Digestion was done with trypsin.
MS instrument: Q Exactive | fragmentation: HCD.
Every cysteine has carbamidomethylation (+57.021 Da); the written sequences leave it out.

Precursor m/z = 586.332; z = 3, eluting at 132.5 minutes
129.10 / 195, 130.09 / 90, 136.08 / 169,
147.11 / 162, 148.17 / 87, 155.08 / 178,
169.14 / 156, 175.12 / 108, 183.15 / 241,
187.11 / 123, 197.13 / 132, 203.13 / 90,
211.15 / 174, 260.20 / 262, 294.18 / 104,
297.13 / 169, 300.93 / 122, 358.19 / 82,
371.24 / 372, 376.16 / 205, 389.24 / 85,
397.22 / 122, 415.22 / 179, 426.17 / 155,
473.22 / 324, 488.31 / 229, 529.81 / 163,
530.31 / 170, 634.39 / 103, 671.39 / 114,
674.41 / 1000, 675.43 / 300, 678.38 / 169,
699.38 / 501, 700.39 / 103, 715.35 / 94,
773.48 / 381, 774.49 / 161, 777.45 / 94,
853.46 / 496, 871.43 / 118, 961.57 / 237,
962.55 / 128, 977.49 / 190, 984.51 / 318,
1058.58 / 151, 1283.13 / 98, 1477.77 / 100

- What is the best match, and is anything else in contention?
  LPPYDIPGMVSVVELK 99%

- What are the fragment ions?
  [(674.41, "y6"), (699.38, "b6"), (853.46, "b8"), (773.48, "y7"), (984.51, "b9"), (260.20, "y2"), (183.15, "a2"), (961.57, "y9"), (488.31, "y4"), (129.10, "y1-H2O"), (415.22, "internal SVVE"), (211.15, "b2"), (530.31, "y10 2+ iso1"), (136.08, "immonium Y"), (529.81, "y10 2+"), (147.11, "y1"), (1058.58, "y10"), (130.09, "y1-NH3"), (389.24, "y3")]

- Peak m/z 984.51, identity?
  The peak at m/z 984.51 comes from b9, that is, the first 9 residues (LPPYDIPGM), charge 1+.

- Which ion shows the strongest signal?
  m/z 674.41, ion y6, the last 6 residues (SVVELK), charge 1+.

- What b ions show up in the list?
  b2, b6, b8 and b9.